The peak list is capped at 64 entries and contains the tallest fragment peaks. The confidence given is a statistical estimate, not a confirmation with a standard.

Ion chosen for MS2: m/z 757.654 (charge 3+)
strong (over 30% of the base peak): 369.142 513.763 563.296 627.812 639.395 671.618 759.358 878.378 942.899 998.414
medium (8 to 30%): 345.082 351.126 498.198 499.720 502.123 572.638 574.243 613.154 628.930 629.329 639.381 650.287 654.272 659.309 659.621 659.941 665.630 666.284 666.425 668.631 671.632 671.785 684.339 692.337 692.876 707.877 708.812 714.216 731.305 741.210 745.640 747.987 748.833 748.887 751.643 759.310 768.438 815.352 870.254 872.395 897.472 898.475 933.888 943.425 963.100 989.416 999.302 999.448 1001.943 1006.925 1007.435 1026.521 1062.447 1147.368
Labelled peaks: y14²⁺ (878.38), y16³⁺ (671.62), y15²⁺ (942.90), y9²⁺ (513.76), y16-NH3²⁺ (998.41), y6 (639.40), y11²⁺ (627.81), b3-H2O (369.14), y10²⁺ (563.30), p-H2O³⁺ (751.64), y15³⁺ (628.93), y12²⁺ (692.34), y7 (768.44), y15-H2O²⁺ (933.89), y8 M+1 (898.48), y8 (897.47), b5-H2O (741.21), y16²⁺ M+1 (1007.44), b6-H2O (870.25), internal EY[+79.9663]E (502.12), b7-H2O (999.30), y16²⁺ (1006.93), y9 (1026.52), y17-H2O²⁺ (1062.45)
Match: EEQEY[+79.9663]EEEVEEEPRPAAK
P(correct): 99%
Molecular formula: C92H140N23O42P
Explained intensity: 55%
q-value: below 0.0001
Protein match: Band 4.1-like protein 2 (EPB41L2, O43491)
Location: 769-786
Species: Homo sapiens
Observed mass: 2269.940 Da

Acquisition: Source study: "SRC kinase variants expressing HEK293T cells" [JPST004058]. The sample was prepared from Homo sapiens. Sample conditions: strain: HEK293T; material: cell lysate; extract: TiO2 phosphopeptide enrichment. Protein digestion was performed with trypsin.